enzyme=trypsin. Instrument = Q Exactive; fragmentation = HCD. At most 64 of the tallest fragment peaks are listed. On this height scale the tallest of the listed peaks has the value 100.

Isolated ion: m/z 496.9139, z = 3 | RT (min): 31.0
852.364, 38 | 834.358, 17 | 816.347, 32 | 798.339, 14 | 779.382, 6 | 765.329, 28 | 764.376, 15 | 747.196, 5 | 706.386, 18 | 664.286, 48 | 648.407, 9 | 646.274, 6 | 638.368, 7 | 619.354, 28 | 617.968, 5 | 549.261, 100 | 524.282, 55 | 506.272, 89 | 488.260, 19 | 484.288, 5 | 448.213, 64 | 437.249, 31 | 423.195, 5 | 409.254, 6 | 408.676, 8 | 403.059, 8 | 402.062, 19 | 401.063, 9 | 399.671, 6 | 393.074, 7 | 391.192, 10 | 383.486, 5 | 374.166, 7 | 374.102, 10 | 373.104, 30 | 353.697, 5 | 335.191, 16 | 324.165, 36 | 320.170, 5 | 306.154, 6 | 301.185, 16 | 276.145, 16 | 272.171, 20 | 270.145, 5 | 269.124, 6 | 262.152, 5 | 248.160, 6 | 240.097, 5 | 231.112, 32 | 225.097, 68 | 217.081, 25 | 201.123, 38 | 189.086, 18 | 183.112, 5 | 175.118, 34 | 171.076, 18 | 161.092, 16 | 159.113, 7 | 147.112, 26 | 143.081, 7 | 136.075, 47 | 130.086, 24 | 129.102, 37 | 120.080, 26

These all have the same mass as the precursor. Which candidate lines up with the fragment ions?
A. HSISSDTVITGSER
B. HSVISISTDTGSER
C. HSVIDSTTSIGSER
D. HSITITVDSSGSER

The answer is B, HSVISISTDTGSER.

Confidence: 99%
Identified fragments: internal ST-CO = 161.092, internal ST-H2O = 171.076, y1 = 175.118, internal IS-H2O = 183.112, internal ST = 189.086, internal IS = 201.123, internal TD = 217.081, b2 = 225.097, b3-H2O = 306.154, b3 = 324.165, b7-H2O++ = 353.697, y3-NH3 = 374.166, y3 = 391.192, a4 = 409.254, b4 = 437.249, y4 = 448.213, b5-H2O = 506.272, b5 = 524.282, y5 = 549.261, b6-H2O = 619.354, y6-H2O = 646.274, y6 = 664.286, b7-H2O = 706.386, y7 = 765.329, y8-H2O = 834.358, y8 = 852.364